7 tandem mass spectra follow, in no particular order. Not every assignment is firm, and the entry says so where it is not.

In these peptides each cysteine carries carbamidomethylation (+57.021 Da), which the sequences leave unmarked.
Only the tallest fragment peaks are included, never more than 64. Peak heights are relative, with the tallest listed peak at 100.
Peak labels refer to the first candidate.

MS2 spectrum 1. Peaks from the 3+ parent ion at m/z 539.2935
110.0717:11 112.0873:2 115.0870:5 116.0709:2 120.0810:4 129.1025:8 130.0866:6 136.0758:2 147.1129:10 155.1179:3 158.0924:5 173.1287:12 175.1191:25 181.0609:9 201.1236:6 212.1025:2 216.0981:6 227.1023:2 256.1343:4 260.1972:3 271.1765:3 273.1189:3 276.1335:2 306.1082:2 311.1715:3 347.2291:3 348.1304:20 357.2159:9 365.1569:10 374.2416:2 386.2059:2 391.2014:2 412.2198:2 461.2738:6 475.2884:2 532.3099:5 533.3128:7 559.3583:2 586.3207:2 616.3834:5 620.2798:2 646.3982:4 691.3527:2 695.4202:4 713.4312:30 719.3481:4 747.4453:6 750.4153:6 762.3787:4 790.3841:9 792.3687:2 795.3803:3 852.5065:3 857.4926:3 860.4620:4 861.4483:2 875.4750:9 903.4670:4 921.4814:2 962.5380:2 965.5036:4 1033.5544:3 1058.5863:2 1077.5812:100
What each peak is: 120.0810 imm(F), 129.1025 y1-H2O, 130.0866 y1-NH3, 147.1129 y1, 260.1972 y2, 357.2159 y6++, 616.3834 y5, 691.3527 a6, 695.4202 y6-H2O, 713.4312 y6, 719.3481 b6, 790.3841 b7, 875.4750 a8, 903.4670 b8
Likeliest peptide: QQDFISALPVQEIK [0.50] / other [0.50]

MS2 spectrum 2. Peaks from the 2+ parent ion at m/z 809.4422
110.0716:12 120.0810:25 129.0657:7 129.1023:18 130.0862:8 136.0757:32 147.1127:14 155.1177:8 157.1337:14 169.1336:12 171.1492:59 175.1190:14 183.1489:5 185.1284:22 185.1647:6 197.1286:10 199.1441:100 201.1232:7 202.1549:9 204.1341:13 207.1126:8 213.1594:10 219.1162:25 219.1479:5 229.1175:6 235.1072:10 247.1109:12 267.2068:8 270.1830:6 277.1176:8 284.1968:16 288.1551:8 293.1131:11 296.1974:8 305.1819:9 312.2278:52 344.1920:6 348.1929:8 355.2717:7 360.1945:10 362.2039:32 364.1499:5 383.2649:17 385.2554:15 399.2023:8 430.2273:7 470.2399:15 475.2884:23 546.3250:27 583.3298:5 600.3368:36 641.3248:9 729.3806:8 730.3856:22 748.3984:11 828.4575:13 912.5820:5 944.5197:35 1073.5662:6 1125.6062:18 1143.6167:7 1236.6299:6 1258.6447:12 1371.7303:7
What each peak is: none made
Likeliest peptide: unidentified

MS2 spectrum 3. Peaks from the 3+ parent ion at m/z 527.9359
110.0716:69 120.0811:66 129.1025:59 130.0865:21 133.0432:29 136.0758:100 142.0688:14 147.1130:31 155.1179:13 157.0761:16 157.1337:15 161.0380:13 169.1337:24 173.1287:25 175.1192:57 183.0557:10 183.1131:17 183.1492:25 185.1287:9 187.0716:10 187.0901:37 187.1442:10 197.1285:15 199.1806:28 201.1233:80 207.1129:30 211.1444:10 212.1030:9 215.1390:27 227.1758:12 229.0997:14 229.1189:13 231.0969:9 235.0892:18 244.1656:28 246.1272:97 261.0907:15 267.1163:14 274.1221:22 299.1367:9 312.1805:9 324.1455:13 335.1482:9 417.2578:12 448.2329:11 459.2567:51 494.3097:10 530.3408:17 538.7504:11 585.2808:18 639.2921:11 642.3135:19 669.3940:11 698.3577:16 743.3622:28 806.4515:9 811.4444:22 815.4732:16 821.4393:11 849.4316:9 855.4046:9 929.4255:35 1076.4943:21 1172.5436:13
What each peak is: none made
Likeliest peptide: no peptide assigned

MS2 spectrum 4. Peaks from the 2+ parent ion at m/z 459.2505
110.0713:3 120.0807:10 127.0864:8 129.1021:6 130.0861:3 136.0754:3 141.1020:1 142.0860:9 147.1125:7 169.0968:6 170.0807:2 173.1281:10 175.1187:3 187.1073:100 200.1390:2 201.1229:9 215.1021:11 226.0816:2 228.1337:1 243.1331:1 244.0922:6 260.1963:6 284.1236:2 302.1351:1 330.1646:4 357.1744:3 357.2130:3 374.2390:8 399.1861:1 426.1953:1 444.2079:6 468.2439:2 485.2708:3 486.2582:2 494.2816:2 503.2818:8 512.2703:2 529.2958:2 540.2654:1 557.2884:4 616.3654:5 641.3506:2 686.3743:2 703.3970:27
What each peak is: 129.1021 y1-H2O, 130.0861 y1-NH3, 147.1125 y1, 173.1281 internal SL-CO, 187.1073 a2, 200.1390 internal NL-CO, 201.1229 internal SL, 215.1021 b2, 226.0816 internal EN-H2O, 228.1337 internal NL, 243.1331 internal LE, 244.0922 internal EN, 260.1963 y2, 284.1236 b3-H2O, 302.1351 b3, 330.1646 internal SLE, 357.1744 internal LEN, 357.2130 y3-NH3, 374.2390 y3, 444.2079 internal SLEN, 485.2708 y4-H2O, 486.2582 y4-NH3, 503.2818 y4, 616.3654 y5, 686.3743 y6-NH3, 703.3970 y6
Likeliest peptide: DVSLENLK [0.98]
Backbone bonds with an ion: 6 of 7

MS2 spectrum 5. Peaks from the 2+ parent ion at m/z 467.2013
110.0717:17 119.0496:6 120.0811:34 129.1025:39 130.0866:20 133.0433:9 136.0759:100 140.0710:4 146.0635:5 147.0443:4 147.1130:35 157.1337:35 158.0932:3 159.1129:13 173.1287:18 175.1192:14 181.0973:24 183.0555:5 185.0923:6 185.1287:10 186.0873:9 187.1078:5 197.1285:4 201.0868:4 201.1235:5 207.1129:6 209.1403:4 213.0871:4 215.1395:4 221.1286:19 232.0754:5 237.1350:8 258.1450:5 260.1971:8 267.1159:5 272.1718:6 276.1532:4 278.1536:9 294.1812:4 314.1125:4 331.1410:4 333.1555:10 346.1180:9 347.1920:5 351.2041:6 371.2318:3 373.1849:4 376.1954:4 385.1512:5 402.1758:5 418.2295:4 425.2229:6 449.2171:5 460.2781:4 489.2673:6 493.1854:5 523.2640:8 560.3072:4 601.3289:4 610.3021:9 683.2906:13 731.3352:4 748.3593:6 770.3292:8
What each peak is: 120.0811 imm(F), 129.1025 y1-H2O, 130.0866 y1-NH3, 133.0433 imm(C(cam)), 136.0759 imm(Y), 147.1130 y1, 278.1536 y2, 333.1555 internal ANF, 346.1180 internal CAN, 425.2229 y3, 493.1854 internal CANF, 610.3021 y5, 770.3292 y6
Likeliest peptide: YCANFMK [0.80] / other [0.20]

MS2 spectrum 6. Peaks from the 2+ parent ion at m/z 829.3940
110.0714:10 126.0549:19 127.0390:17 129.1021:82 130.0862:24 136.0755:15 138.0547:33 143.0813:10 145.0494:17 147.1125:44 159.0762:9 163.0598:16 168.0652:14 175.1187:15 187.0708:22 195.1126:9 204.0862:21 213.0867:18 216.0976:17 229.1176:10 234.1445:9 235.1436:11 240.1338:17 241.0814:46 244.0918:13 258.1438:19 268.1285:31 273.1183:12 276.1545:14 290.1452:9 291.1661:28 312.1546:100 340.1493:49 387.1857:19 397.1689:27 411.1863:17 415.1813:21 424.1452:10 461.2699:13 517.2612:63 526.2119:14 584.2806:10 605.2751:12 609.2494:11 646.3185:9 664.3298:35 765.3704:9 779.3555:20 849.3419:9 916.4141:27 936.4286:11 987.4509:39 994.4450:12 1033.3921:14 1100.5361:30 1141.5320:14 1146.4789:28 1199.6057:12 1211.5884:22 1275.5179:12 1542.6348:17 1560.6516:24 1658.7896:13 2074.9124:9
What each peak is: none made
Likeliest peptide: unassigned

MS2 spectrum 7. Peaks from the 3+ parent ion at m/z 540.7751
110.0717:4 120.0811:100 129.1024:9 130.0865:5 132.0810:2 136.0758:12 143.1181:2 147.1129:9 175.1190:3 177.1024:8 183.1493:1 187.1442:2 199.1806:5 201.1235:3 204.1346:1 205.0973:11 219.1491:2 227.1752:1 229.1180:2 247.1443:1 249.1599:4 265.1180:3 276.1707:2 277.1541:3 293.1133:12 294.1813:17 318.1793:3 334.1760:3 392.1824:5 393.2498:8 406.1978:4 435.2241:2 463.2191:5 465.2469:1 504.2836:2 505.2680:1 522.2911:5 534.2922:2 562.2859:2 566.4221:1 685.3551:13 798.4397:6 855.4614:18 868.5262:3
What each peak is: none made
Likeliest peptide: unidentified

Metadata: Organisms in this study: Spodoptera frugiperda and Trichoplusia ni. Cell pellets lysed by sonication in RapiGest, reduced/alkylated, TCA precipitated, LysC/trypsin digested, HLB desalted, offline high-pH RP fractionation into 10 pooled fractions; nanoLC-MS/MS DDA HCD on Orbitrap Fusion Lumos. Enzymatic digestion was performed using trypsin. Peaks come from MaxQuant's processed lists, in which most multiply charged fragments are given as 1+.